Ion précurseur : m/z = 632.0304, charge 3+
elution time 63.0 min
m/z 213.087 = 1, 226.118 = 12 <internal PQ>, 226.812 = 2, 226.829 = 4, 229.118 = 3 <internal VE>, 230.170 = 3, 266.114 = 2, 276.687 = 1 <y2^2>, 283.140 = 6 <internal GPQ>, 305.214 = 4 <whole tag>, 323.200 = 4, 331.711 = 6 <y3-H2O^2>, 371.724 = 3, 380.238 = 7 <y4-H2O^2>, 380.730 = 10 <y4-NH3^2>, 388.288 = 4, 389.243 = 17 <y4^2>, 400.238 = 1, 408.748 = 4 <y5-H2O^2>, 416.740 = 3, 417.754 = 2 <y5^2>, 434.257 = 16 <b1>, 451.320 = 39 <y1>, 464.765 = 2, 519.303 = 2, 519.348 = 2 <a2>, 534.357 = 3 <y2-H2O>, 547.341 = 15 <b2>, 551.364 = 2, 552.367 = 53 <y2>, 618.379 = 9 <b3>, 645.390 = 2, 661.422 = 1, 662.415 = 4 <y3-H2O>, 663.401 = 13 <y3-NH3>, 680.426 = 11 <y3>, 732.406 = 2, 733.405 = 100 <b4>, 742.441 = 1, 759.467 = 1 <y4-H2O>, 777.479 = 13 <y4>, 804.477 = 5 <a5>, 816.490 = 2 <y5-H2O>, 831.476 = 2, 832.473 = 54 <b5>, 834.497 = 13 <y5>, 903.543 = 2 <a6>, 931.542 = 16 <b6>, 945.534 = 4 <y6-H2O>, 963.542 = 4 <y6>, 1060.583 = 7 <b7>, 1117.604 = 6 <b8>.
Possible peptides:
1. (tmtpro)-EIADVVEGPQTK(tmtpro), 99%
Matched intensity: 92% | Protein's organism: Bdellovibrio bacteriovorus | Neutral mass: 1893.069 Da | Residues the ladder does not order: none

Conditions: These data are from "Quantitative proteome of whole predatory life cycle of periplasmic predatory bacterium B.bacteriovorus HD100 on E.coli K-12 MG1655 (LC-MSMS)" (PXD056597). The sample was prepared from Bdellovibrio bacteriovorus HD100. The sample: strain: HD100 and K-12 MG1655; material: cell pellet; genotype: wild type; medium: Ca/HEPES buffer. For digestion, trypsin was used. Acquisition instrument: Orbitrap Fusion Lumos.